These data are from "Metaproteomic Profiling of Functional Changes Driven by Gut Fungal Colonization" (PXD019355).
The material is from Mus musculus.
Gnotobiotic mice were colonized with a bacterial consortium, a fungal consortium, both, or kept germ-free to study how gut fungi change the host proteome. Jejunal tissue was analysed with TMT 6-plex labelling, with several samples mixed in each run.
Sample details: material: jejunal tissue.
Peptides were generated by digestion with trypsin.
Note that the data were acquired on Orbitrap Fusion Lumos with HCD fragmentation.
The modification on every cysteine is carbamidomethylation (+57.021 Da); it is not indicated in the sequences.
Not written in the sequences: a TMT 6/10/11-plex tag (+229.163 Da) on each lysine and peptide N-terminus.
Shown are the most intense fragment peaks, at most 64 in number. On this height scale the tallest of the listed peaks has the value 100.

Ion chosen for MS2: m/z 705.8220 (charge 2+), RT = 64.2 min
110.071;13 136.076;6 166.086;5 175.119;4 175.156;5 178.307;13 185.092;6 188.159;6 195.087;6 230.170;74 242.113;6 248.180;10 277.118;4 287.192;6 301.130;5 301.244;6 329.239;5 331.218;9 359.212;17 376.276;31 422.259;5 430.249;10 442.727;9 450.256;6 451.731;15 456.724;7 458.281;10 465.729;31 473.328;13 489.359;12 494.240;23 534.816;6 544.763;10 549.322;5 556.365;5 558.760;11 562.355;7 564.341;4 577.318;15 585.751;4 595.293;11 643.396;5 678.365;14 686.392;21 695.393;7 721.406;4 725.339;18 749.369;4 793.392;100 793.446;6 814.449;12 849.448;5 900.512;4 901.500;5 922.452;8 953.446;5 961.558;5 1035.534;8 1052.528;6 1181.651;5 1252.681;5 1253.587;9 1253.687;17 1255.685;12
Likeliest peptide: EAFTDHGEEF [confident, 99%]
Calculated mass: 1409.6302 Da | Bonds covered: 9 of 9 | Termini: one end was not made by the enzyme | Residues whose order the peaks leave open: none
Interpreted peaks:
m/z 110.071: H immonium
m/z 166.086: y1
m/z 230.170: tag ion
m/z 277.118: y2-H2O
m/z 331.218: a1
m/z 359.212: b1
m/z 430.249: b2
m/z 456.724: b6-H2O²⁺
m/z 465.729: b6²⁺
m/z 494.240: b7²⁺
m/z 549.322: a3
m/z 558.760: b8²⁺
m/z 577.318: b3
m/z 678.365: b4
m/z 793.392: b5